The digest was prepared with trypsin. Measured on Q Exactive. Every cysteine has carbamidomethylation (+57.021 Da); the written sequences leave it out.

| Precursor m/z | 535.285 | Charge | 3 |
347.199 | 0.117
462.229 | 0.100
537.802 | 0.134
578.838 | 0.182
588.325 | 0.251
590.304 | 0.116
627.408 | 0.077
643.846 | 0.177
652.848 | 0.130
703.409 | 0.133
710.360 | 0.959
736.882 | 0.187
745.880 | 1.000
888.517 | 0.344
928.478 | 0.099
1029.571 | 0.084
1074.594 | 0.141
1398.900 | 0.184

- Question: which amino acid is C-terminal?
  Lysine, i.e. K.

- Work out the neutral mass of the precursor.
  Multiplying (m/z − 1.00728) by 3 gives a neutral mass of 1602.833 Da.

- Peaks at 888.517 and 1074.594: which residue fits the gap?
  The gap comes to 186.077. The residue that fits is tryptophan (W), residue mass 186.079.

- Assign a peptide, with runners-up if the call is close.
  LADETWGKLKDAEK
Probability correct: 0.99
Could also be: -

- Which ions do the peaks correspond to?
  y9(2+) = 537.80, y10(2+) = 588.33, y11-H2O(2+) = 643.85, y11(2+) = 652.85, y6 = 703.41, y12(2+) = 710.36, y13-H2O(2+) = 736.88, y13(2+) = 745.88, y8 = 888.52, y9 = 1074.59

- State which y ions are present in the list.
  y6, y8, y9, y10, y11, y12 and y13.